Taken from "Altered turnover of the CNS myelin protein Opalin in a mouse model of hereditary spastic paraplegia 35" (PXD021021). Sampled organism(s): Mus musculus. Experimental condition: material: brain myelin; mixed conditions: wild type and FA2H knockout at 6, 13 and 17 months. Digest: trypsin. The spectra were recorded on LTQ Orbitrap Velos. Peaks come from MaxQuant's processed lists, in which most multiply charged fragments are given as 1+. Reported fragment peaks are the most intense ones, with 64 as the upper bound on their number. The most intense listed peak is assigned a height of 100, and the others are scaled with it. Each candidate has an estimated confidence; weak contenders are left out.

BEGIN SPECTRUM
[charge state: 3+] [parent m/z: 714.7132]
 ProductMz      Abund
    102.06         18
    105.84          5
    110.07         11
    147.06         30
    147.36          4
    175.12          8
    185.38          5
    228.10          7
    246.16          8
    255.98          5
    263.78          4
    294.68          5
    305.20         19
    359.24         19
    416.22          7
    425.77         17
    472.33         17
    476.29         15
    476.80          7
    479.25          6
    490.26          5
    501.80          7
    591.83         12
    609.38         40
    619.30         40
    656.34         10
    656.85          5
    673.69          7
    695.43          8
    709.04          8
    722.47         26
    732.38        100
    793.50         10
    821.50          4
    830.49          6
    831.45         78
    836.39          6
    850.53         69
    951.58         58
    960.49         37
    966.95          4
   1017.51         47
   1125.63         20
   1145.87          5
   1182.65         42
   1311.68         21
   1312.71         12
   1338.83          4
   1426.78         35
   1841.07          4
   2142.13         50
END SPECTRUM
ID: (+229.16)-MEEIVEGC(+71.04)TGALHILAR
Match confidence: 0.99
Chemical formula: C89[13C]4H157N24[15N]O28S2; Precursor error: +0.1 ppm; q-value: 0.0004; Precursor neutral mass: 2141.118 Da
Interpreted peaks: 175.12 is y1; 246.16 is y2; 359.24 is y3; 472.33 is y4; 609.38 is y5; 305.20 is y5^2+; 722.47 is y6; 793.50 is y7; 850.53 is y8; 425.77 is y8^2+; 951.58 is y9; 476.29 is y9^2+; 1125.63 is y10; 1182.65 is y11; 591.83 is y11^2+; 1311.68 is y12; 656.34 is y12^2+; 490.26 is b2; 619.30 is b3; 732.38 is b4; 831.45 is b5; 960.49 is b6; 1017.51 is b7; 709.04 is p-17^3+; 2142.13 is p; 102.06 is immonium E; 110.07 is immonium H